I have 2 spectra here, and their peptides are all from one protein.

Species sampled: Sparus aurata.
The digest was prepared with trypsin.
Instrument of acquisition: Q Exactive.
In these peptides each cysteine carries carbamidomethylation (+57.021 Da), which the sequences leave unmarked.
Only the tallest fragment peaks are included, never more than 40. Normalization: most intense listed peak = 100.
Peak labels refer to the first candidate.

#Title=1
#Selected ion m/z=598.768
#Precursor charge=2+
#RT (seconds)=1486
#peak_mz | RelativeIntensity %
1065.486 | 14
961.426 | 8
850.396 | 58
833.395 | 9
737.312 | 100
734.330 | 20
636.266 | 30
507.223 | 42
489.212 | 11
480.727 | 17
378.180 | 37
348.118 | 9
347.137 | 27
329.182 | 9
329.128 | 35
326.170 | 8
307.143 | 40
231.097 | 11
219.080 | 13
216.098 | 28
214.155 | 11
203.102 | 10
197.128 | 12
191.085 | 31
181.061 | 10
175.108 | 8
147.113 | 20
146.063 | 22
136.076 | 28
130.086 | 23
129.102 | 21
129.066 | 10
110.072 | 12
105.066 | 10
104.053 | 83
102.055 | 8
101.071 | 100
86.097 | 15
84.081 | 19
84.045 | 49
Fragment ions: 147.113 y1, 307.143 y2, 378.180 y3, 507.223 y4, 636.266 y5, 737.312 y6, 850.396 y7, 1065.486 y9, 219.080 b2, 347.137 b3, 129.102 y1-H2O, 130.086 y1-NH3, 489.212 y4-H2O, 961.426 y8-NH3, 480.727 y8-H2O 2+, 329.128 b3-H2O, 191.085 a2, 203.102 TE-CO internal, 216.098 SQ internal, 231.097 TE internal, 329.182 SQI internal, 84.045 immonium E-H2O, 84.081 immonium K-NH3, 86.097 immonium L/I, 101.071 immonium Q, 102.055 immonium E, 104.053 immonium M
Candidate: MSQITEEACK
Certainty: 99%

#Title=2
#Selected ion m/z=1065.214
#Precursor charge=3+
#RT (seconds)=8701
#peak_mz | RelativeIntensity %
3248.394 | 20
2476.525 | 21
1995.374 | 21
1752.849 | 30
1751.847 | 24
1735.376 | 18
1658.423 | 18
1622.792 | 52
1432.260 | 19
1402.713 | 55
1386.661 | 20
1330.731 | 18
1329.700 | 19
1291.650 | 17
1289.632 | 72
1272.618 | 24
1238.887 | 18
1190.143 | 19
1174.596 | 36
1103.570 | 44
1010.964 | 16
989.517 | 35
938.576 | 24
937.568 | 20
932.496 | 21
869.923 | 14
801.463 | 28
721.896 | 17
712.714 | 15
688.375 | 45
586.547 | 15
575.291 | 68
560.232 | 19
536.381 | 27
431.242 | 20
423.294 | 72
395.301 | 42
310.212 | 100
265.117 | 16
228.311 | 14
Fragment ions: 431.242 y3, 575.291 y5, 688.375 y6, 801.463 y7, 932.496 y8, 989.517 y9, 1103.570 y10, 1174.596 y11, 1289.632 y12, 1402.713 y13, 1622.792 y15, 1751.847 y16, 310.212 b3, 423.294 b4, 536.381 b5, 937.568 b10, 1329.700 b13, 1272.618 y12-NH3, 395.301 a4, 265.117 TY internal, 938.576 b10 isotope, 1752.849 y16 isotope
Candidate: IPVLIGSGVTYDNIEGYLDANGMIIGSHFK
Certainty: 99%

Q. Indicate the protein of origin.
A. Zgc:162297 (zgc:162297, A0A671U2T2).

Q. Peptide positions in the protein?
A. MSQITEEACK (33-42), IPVLIGSGVTYDNIEGYLDANGMIIGSHFK (213-242).

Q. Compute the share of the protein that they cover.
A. A total of 40 of 268 residues (15%).